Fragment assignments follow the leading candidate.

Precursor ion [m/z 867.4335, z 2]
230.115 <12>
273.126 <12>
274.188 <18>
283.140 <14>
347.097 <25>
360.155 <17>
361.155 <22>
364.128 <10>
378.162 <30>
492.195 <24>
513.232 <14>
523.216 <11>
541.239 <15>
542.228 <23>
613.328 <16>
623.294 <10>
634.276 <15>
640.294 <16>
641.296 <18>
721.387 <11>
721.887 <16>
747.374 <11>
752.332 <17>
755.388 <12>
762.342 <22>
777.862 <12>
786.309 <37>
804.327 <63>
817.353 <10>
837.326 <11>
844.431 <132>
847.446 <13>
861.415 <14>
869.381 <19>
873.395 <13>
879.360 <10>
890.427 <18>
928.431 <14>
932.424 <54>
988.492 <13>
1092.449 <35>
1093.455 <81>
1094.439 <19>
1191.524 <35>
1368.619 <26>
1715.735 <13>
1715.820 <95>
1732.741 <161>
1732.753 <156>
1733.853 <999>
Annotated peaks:
274.188 → y2
634.276 → b5
721.387 → y12²⁺
721.887 → y12²⁺ 13C
747.374 → y6
762.342 → b6
844.431 → y7
873.395 → b7-NH3
890.427 → b7
1733.853 → precursor
Proposed peptide: YEINNQKPPFNDVR
Match probability: 80%
Alternative assignments: n/a

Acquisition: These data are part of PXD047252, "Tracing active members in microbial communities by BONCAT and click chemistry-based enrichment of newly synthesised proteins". The study covers Saccharomyces cerevisiae and Escherichia coli str. K-12 substr. W3110. The sample: extract: newly synthesised protein eluate (amino acid-blocked streptavidin beads). enzyme=trypsin. Analysis was carried out on Bruker Daltonics timsTOF series.